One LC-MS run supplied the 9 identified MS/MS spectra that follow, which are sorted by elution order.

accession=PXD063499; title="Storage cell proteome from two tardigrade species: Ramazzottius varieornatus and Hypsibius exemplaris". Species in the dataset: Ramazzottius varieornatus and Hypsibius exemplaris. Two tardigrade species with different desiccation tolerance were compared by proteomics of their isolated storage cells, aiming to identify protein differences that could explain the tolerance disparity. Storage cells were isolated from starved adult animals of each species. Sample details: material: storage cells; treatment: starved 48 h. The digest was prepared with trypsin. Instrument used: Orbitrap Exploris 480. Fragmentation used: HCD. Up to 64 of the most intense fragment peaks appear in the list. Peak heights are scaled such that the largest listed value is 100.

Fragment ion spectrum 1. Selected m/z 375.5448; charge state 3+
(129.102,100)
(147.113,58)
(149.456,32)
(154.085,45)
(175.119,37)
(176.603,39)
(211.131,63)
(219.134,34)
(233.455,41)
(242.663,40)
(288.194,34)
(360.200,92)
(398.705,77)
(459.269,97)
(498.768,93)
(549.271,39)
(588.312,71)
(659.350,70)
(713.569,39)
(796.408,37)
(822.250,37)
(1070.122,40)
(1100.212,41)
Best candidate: KLSHAEVANR, 99%
Formula: C47H81N17O15 | Theoretical neutral mass: 1123.6098 Da | Precursor error: +2.5 ppm | Precursor neutral mass: 1123.613 Da
Peak labels:
(129.102,100) (unknown)
(147.113,58) (unknown)
(149.456,32) (unknown)
(154.085,45) (unknown)
(175.119,37) (y1+)
(176.603,39) (unknown)
(211.131,63) (unknown)
(219.134,34) (unknown)
(233.455,41) (unknown)
(242.663,40) (unknown)
(288.194,34) (unknown)
(360.200,92) (y3+)
(398.705,77) (y7++)
(459.269,97) (y4+)
(498.768,93) (y9++)
(549.271,39) (unknown)
(588.312,71) (y5+)
(659.350,70) (y6+)
(713.569,39) (unknown)
(796.408,37) (y7+)
(822.250,37) (unknown)
(1070.122,40) (unknown)
(1100.212,41) (unknown)

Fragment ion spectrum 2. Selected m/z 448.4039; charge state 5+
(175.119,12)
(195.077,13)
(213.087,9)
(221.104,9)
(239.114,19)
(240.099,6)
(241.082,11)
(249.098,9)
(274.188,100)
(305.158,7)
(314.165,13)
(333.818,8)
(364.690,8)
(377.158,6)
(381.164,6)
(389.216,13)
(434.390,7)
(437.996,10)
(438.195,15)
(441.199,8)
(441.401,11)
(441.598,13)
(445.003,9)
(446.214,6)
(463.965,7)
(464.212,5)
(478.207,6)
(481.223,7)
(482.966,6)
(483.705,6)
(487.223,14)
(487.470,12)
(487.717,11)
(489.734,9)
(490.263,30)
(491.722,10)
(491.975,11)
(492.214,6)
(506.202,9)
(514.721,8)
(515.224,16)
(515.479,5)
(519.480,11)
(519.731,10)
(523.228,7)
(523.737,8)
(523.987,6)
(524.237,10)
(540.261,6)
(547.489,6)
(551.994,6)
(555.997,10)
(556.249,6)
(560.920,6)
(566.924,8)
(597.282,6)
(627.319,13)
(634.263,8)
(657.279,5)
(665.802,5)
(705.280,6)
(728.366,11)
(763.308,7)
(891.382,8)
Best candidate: QEQHQEQHNTSYTHTDVR, 99%
Formula: C91H136N32O35 | Theoretical neutral mass: 2236.9846 Da | Precursor error: -0.7 ppm | From protein: Cytosolic-abundant heat soluble protein 2 (CAHS2, J7MDG6) | Precursor neutral mass: 2236.983 Da
Peak labels:
(175.119,12) (y1+)
(195.077,13) (unknown)
(213.087,9) (unknown)
(221.104,9) (internal TH-H2O)
(239.114,19) (internal TH)
(240.099,6) (b2-H2O+)
(241.082,11) (b2-NH3+)
(249.098,9) (unknown)
(274.188,100) (y2+)
(305.158,7) (y5-H2O++)
(314.165,13) (y5++)
(333.818,8) (unknown)
(364.690,8) (y6++)
(377.158,6) (unknown)
(381.164,6) (unknown)
(389.216,13) (y3+)
(434.390,7) (unknown)
(437.996,10) (unknown)
(438.195,15) (unknown)
(441.199,8) (unknown)
(441.401,11) (unknown)
(441.598,13) (unknown)
(445.003,9) (precursor-NH3^5)
(446.214,6) (y7++)
(463.965,7) (unknown)
(464.212,5) (unknown)
(478.207,6) (unknown)
(481.223,7) (y8-NH3++)
(482.966,6) (unknown)
(483.705,6) (unknown)
(487.223,14) (unknown)
(487.470,12) (unknown)
(487.717,11) (unknown)
(489.734,9) (y8++)
(490.263,30) (y4+)
(491.722,10) (unknown)
(491.975,11) (unknown)
(492.214,6) (unknown)
(506.202,9) (b4-NH3+)
(514.721,8) (b8-NH3++)
(515.224,16) (unknown)
(515.479,5) (unknown)
(519.480,11) (unknown)
(519.731,10) (unknown)
(523.228,7) (b4+)
(523.737,8) (unknown)
(523.987,6) (unknown)
(524.237,10) (unknown)
(540.261,6) (y9++)
(547.489,6) (unknown)
(551.994,6) (unknown)
(555.997,10) (unknown)
(556.249,6) (unknown)
(560.920,6) (unknown)
(566.924,8) (unknown)
(597.282,6) (y10++)
(627.319,13) (y5+)
(634.263,8) (b5-NH3+)
(657.279,5) (unknown)
(665.802,5) (y11++)
(705.280,6) (unknown)
(728.366,11) (y6+)
(763.308,7) (b6-NH3+)
(891.382,8) (unknown)

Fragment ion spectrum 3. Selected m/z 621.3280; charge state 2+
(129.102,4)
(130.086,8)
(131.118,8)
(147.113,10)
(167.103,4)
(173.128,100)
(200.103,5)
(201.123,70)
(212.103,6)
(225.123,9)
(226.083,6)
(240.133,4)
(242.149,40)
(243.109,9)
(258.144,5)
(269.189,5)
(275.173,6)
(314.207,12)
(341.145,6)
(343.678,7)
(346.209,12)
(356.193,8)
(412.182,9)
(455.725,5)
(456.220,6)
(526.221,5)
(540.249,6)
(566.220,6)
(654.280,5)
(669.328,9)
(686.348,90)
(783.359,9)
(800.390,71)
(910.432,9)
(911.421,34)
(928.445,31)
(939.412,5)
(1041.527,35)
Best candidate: SIIQNPNEAQK, 99%
Formula: C52H88N16O19 | Theoretical neutral mass: 1240.6412 Da | Precursor error: +0.2 ppm | From protein: Peptidase M24 domain-containing protein (RvY_03235-1, A0A1D1UUE1) | Precursor neutral mass: 1240.641 Da
Peak labels:
(129.102,4) (y1-H2O+)
(130.086,8) (y1-NH3+)
(131.118,8) (unknown)
(147.113,10) (y1+)
(167.103,4) (unknown)
(173.128,100) (a2+)
(200.103,5) (internal AQ)
(201.123,70) (b2+)
(212.103,6) (internal NP)
(225.123,9) (unknown)
(226.083,6) (unknown)
(240.133,4) (unknown)
(242.149,40) (internal IQ)
(243.109,9) (internal QN)
(258.144,5) (y2-NH3+)
(269.189,5) (unknown)
(275.173,6) (y2+)
(314.207,12) (b3+)
(341.145,6) (internal PNE)
(343.678,7) (y6++)
(346.209,12) (y3+)
(356.193,8) (internal IQN)
(412.182,9) (internal PNEA)
(455.725,5) (y8-H2O++)
(456.220,6) (unknown)
(526.221,5) (unknown)
(540.249,6) (unknown)
(566.220,6) (unknown)
(654.280,5) (unknown)
(669.328,9) (unknown)
(686.348,90) (y6+)
(783.359,9) (y7-NH3+)
(800.390,71) (y7+)
(910.432,9) (y8-H2O+)
(911.421,34) (y8-NH3+)
(928.445,31) (y8+)
(939.412,5) (unknown)
(1041.527,35) (y9+)

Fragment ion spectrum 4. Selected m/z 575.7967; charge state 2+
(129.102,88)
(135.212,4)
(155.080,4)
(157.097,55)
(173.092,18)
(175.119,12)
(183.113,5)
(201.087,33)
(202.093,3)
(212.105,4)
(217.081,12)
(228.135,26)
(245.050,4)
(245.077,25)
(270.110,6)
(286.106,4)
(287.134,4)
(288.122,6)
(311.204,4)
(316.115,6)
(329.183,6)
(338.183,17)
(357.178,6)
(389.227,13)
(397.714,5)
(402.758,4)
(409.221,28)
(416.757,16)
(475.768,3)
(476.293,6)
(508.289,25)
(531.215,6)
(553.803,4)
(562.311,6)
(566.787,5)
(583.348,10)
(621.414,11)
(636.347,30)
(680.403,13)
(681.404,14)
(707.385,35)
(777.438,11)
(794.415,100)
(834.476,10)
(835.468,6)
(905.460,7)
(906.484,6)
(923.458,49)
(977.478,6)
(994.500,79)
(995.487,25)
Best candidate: GVAESAQVAYR, 99%
Formula: C49H79N15O17 | Theoretical neutral mass: 1149.5778 Da | Precursor error: +0.9 ppm | From protein: 14-3-3 domain-containing protein (RvY_03505-1, A0A1D1URP4) | Precursor neutral mass: 1149.579 Da
Peak labels:
(129.102,88) (a2+)
(135.212,4) (unknown)
(155.080,4) (unknown)
(157.097,55) (b2+)
(173.092,18) (internal AE-CO)
(175.119,12) (y1+)
(183.113,5) (unknown)
(201.087,33) (internal AE)
(202.093,3) (internal AE iso1)
(212.105,4) (unknown)
(217.081,12) (internal ES)
(228.135,26) (b3+)
(245.050,4) (unknown)
(245.077,25) (unknown)
(270.110,6) (internal AES-H2O)
(286.106,4) (unknown)
(287.134,4) (internal SAQ)
(288.122,6) (internal AES)
(311.204,4) (unknown)
(316.115,6) (unknown)
(329.183,6) (a4+)
(338.183,17) (y2+)
(357.178,6) (b4+)
(389.227,13) (unknown)
(397.714,5) (y7++)
(402.758,4) (unknown)
(409.221,28) (y3+)
(416.757,16) (unknown)
(475.768,3) (unknown)
(476.293,6) (unknown)
(508.289,25) (y4+)
(531.215,6) (unknown)
(553.803,4) (unknown)
(562.311,6) (unknown)
(566.787,5) (precursor-H2O++)
(583.348,10) (unknown)
(621.414,11) (unknown)
(636.347,30) (y5+)
(680.403,13) (unknown)
(681.404,14) (unknown)
(707.385,35) (y6+)
(777.438,11) (unknown)
(794.415,100) (y7+)
(834.476,10) (unknown)
(835.468,6) (unknown)
(905.460,7) (unknown)
(906.484,6) (unknown)
(923.458,49) (y8+)
(977.478,6) (y9-NH3+)
(994.500,79) (y9+)
(995.487,25) (unknown)

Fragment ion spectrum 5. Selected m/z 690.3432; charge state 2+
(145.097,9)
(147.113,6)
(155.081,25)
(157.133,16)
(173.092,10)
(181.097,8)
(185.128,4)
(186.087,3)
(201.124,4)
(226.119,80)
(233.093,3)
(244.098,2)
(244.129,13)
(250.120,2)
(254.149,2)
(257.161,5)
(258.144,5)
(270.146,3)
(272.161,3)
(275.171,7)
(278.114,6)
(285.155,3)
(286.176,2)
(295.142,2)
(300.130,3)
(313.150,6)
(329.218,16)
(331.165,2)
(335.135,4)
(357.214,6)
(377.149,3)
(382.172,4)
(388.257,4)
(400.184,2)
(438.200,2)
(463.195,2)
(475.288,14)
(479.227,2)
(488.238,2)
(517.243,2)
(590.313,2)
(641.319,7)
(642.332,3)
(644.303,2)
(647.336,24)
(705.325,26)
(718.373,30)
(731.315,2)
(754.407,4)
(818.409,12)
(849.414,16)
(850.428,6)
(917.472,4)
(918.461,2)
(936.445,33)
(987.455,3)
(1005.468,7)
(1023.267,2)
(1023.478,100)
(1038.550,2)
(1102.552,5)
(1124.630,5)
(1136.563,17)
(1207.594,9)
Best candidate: ATAISSMAGDSLQK, 99%
Formula: C56H98N16O22S | Theoretical neutral mass: 1378.6762 Da | Precursor error: -3.2 ppm | From protein: TEP1-F (RvY_13322, A0A1D1VMF5) | Precursor neutral mass: 1378.672 Da
Peak labels:
(145.097,9) (a2+)
(147.113,6) (y1+)
(155.081,25) (b2-H2O+)
(157.133,16) (internal AI-CO)
(173.092,10) (b2+)
(181.097,8) (unknown)
(185.128,4) (internal AI)
(186.087,3) (unknown)
(201.124,4) (internal IS)
(226.119,80) (b3-H2O+)
(233.093,3) (unknown)
(244.098,2) (unknown)
(244.129,13) (b3+)
(250.120,2) (unknown)
(254.149,2) (internal AIS-H2O)
(257.161,5) (y2-H2O+)
(258.144,5) (y2-NH3+)
(270.146,3) (unknown)
(272.161,3) (internal AIS)
(275.171,7) (y2+)
(278.114,6) (unknown)
(285.155,3) (unknown)
(286.176,2) (internal TAI)
(295.142,2) (unknown)
(300.130,3) (unknown)
(313.150,6) (unknown)
(329.218,16) (a4+)
(331.165,2) (unknown)
(335.135,4) (unknown)
(357.214,6) (b4+)
(377.149,3) (internal SSMA)
(382.172,4) (unknown)
(388.257,4) (y3+)
(400.184,2) (unknown)
(438.200,2) (unknown)
(463.195,2) (unknown)
(475.288,14) (y4+)
(479.227,2) (unknown)
(488.238,2) (unknown)
(517.243,2) (unknown)
(590.313,2) (y5+)
(641.319,7) (unknown)
(642.332,3) (unknown)
(644.303,2) (b7-H2O+)
(647.336,24) (y6+)
(705.325,26) (unknown)
(718.373,30) (y7+)
(731.315,2) (unknown)
(754.407,4) (unknown)
(818.409,12) (unknown)
(849.414,16) (y8+)
(850.428,6) (unknown)
(917.472,4) (unknown)
(918.461,2) (unknown)
(936.445,33) (y9+)
(987.455,3) (unknown)
(1005.468,7) (y10-H2O+)
(1023.267,2) (unknown)
(1023.478,100) (y10+)
(1038.550,2) (unknown)
(1102.552,5) (unknown)
(1124.630,5) (unknown)
(1136.563,17) (y11+)
(1207.594,9) (y12+)
Probable co-eluting peptide: YNGQVLPEAM(ox)NK (2+), giving b2+ 278.114, b3+ 335.135, b4+ 463.195, y4+ 479.227, y6+ 705.325, y7+ 818.409, y8+ 917.472, y10+ 1102.552

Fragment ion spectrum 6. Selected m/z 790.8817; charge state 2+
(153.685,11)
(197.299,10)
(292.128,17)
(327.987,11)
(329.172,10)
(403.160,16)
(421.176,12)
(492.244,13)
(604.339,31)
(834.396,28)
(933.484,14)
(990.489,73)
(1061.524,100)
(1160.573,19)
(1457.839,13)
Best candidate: FGSEVAGVDDLGTTGR, 90%
Formula: C66H105N19O26 | Theoretical neutral mass: 1579.7478 Da | Precursor error: +0.7 ppm | From protein: NADH-ubiquinone oxidoreductase 75 kDa subunit, mitochondrial (RvY_14925-1, A0A1D1VT02) | Precursor neutral mass: 1579.749 Da
Peak labels:
(153.685,11) (unknown)
(197.299,10) (unknown)
(292.128,17) (b3+)
(327.987,11) (unknown)
(329.172,10) (unknown)
(403.160,16) (b4-H2O+)
(421.176,12) (b4+)
(492.244,13) (unknown)
(604.339,31) (y6+)
(834.396,28) (y8+)
(933.484,14) (unknown)
(990.489,73) (y10+)
(1061.524,100) (y11+)
(1160.573,19) (y12+)
(1457.839,13) (unknown)

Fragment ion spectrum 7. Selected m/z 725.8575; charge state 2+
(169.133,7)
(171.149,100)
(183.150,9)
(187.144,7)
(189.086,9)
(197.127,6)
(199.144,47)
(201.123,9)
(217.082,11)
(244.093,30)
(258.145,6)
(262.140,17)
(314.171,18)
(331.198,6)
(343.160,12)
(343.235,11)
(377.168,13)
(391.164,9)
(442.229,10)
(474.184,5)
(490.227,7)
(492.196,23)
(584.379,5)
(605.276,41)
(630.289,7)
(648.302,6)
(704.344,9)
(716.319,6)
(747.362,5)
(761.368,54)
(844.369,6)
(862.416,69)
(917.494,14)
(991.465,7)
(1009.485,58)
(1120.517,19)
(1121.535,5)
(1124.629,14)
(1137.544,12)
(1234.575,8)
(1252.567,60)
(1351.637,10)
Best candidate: VVDQFTGVLDDDK, 99%
Formula: C63H99N15O24 | Theoretical neutral mass: 1449.6987 Da | Precursor error: +1.2 ppm | From protein: Thioredoxin domain-containing protein (RvY_05921-1, A0A1D1V3A9) | Precursor neutral mass: 1449.700 Da
Peak labels:
(169.133,7) (unknown)
(171.149,100) (a2+)
(183.150,9) (unknown)
(187.144,7) (unknown)
(189.086,9) (unknown)
(197.127,6) (unknown)
(199.144,47) (b2+)
(201.123,9) (unknown)
(217.082,11) (unknown)
(244.093,30) (internal DQ)
(258.145,6) (internal TGV)
(262.140,17) (y2+)
(314.171,18) (b3+)
(331.198,6) (unknown)
(343.160,12) (internal VDQ)
(343.235,11) (unknown)
(377.168,13) (y3+)
(391.164,9) (internal DQF)
(442.229,10) (b4+)
(474.184,5) (y4-H2O+)
(490.227,7) (internal VDQF)
(492.196,23) (y4+)
(584.379,5) (unknown)
(605.276,41) (y5+)
(630.289,7) (unknown)
(648.302,6) (unknown)
(704.344,9) (y6+)
(716.319,6) (unknown)
(747.362,5) (b7+)
(761.368,54) (y7+)
(844.369,6) (unknown)
(862.416,69) (y8+)
(917.494,14) (unknown)
(991.465,7) (y9-H2O+)
(1009.485,58) (y9+)
(1120.517,19) (y10-NH3+)
(1121.535,5) (unknown)
(1124.629,14) (unknown)
(1137.544,12) (y10+)
(1234.575,8) (unknown)
(1252.567,60) (y11+)
(1351.637,10) (y12+)

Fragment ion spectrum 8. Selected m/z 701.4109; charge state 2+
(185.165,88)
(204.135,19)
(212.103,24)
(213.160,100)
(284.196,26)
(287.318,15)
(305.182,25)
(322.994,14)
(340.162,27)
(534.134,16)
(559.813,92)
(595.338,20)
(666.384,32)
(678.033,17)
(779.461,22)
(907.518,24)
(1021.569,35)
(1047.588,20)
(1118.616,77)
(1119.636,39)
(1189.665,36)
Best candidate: VLAPNQLFTITGK, 99%
Formula: C65H108N16O18 | Theoretical neutral mass: 1400.8028 Da | Precursor error: +3.2 ppm | From protein: LolA-like domain-containing protein (RvY_14127-1, A0A1D1VXK2) | Precursor neutral mass: 1400.807 Da
Peak labels:
(185.165,88) (a2+)
(204.135,19) (y2+)
(212.103,24) (internal PN)
(213.160,100) (b2+)
(284.196,26) (b3+)
(287.318,15) (unknown)
(305.182,25) (y3+)
(322.994,14) (unknown)
(340.162,27) (internal PNQ)
(534.134,16) (unknown)
(559.813,92) (y10++)
(595.338,20) (y11++)
(666.384,32) (y6+)
(678.033,17) (unknown)
(779.461,22) (y7+)
(907.518,24) (y8+)
(1021.569,35) (y9+)
(1047.588,20) (unknown)
(1118.616,77) (y10+)
(1119.636,39) (unknown)
(1189.665,36) (y11+)

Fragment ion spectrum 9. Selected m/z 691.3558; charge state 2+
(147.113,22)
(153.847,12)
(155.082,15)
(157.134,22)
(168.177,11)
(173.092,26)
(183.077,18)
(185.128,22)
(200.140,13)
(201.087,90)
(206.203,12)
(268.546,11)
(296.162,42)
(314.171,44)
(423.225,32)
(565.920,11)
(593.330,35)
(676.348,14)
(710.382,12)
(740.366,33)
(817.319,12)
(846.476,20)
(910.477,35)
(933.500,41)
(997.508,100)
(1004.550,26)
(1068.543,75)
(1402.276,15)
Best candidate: EALASGLM(ox)GLFEK, 99%
Formula: C61H100N14O20S | Theoretical neutral mass: 1380.6959 Da | Precursor error: +0.8 ppm | From protein: Rab GDP dissociation inhibitor (RvY_05179-1, A0A1D1UU58) | Precursor neutral mass: 1380.697 Da
Peak labels:
(147.113,22) (y1+)
(153.847,12) (unknown)
(155.082,15) (unknown)
(157.134,22) (internal AL-CO)
(168.177,11) (unknown)
(173.092,26) (a2+)
(183.077,18) (b2-H2O+)
(185.128,22) (internal AL)
(200.140,13) (unknown)
(201.087,90) (b2+)
(206.203,12) (unknown)
(268.546,11) (unknown)
(296.162,42) (b3-H2O+)
(314.171,44) (b3+)
(423.225,32) (y3+)
(565.920,11) (unknown)
(593.330,35) (y5+)
(676.348,14) (unknown)
(710.382,12) (unknown)
(740.366,33) (y6+)
(817.319,12) (unknown)
(846.476,20) (y8-CH4SO+)
(910.477,35) (y8+)
(933.500,41) (y9-CH4SO+)
(997.508,100) (y9+)
(1004.550,26) (unknown)
(1068.543,75) (y10+)
(1402.276,15) (unknown)